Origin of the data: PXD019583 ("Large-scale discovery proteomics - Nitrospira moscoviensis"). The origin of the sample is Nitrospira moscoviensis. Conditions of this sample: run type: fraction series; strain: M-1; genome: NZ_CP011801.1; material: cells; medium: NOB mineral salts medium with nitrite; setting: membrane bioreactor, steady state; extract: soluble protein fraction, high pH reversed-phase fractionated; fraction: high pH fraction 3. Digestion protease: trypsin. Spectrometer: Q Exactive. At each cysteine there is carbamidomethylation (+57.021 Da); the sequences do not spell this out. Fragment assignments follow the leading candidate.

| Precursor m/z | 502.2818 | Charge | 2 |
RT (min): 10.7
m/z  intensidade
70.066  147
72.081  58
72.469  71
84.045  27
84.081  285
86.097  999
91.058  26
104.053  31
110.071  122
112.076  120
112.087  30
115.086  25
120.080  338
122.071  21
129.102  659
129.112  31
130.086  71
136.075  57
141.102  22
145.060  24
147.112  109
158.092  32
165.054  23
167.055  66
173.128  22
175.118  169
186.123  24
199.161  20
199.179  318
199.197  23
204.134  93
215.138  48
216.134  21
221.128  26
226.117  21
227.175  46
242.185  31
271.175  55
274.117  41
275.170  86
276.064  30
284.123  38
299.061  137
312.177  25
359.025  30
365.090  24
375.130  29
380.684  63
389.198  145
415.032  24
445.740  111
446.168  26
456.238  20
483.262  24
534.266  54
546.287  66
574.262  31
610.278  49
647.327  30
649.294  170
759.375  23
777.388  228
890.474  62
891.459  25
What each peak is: imm(V) (72.081) | imm(K-NH3) (84.081) | imm(L/I) (86.097) | y1-H2O (129.102) | y1-NH3 (130.086) | y1 (147.112) | y2-H2O (186.123) | a2 (199.179) | y2 (204.134) | b2 (227.175) | internal LK (242.185) | y3 (275.170) | internal DC (276.064) | internal DCV (375.130) | y7-NH3 2+ (380.684) | y7 2+ (389.198) | y8 2+ (445.740) | internal DCVA (446.168) | y5 (534.266) | y6 (649.294) | y7-H2O (759.375) | y7 (777.388) | y8 (890.474)
Peptide call: ILKDCVAGK
Confidence in the match: firm
Modifications: only the fixed ones
Chemical formula: C43H78N12O13S
Matched intensity: 63%
Bond coverage: 7 of 8
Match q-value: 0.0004
Taxon: Nitrospira moscoviensis